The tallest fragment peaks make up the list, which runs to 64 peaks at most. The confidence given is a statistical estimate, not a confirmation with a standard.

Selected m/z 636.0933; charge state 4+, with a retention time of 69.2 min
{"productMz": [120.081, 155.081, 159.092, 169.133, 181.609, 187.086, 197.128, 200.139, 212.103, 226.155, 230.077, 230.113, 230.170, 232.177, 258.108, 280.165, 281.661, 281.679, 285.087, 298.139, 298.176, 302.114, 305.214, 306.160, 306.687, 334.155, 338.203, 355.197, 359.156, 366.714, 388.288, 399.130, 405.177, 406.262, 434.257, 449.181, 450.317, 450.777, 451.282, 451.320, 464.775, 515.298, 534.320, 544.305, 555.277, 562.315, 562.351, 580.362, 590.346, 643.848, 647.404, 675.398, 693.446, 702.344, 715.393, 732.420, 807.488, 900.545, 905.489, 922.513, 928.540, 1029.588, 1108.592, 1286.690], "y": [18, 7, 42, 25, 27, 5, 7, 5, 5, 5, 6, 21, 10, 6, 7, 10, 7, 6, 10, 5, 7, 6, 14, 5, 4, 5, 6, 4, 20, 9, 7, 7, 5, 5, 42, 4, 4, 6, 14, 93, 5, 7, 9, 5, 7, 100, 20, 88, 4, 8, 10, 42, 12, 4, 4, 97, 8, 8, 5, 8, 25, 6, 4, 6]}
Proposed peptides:
1. [TMTpro]-EQLGPVTQEFWDNLEK[TMTpro] (confidence 99%)
Modified residues: a TMTpro tag on the N-terminus and a TMTpro tag on K16; Molecular formula: C103[13C]14H179N23[15N]4O35; Calculated monoisotopic mass: 2540.3408 Da; Error: +1.3 ppm; Share of listed intensity explained: 83%; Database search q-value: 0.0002; Residues the ladder does not order: P5-V6, Q8-E9
Assigned peaks: 120.081: imm. F, 155.081: GP internal, 159.092: imm. W, 169.133: PV-CO internal, 197.128: PV internal, 212.103: TQ-H2O internal, 230.077: DN internal, 230.113: TQ internal, 258.108: QE internal, 280.165: PVT-H2O internal, 281.679: y2-H2O++, 298.176: PVT internal, 302.114: WD internal, 305.214: intact tag, 306.160: FW-CO internal, 334.155: FW internal, 355.197: GPVT internal, 359.156: TQE internal, 405.177: QEF internal, 406.262: a1, 434.257: b1, 449.181: FWD internal, 451.320: y1, 534.320: a2, 544.305: b2-H2O, 555.277: PVTQE internal, 562.315: b2, 562.351: y2-H2O, 580.362: y2, 647.404: a3, 675.398: b3, 693.446: y3, 702.344: PVTQEF internal, 715.393: b4-NH3, 732.420: b4, 807.488: y4, 900.545: a6, 922.513: y5, 928.540: b6, 1029.588: b7, 1108.592: y6, 1286.690: b9

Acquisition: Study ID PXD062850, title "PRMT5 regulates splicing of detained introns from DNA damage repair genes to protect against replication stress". In terms of species, the sample is from Homo sapiens. The sample: material: Merkel cell carcinoma cells. Peptides were produced with trypsin as the protease. Acquisition: HCD on Orbitrap Eclipse.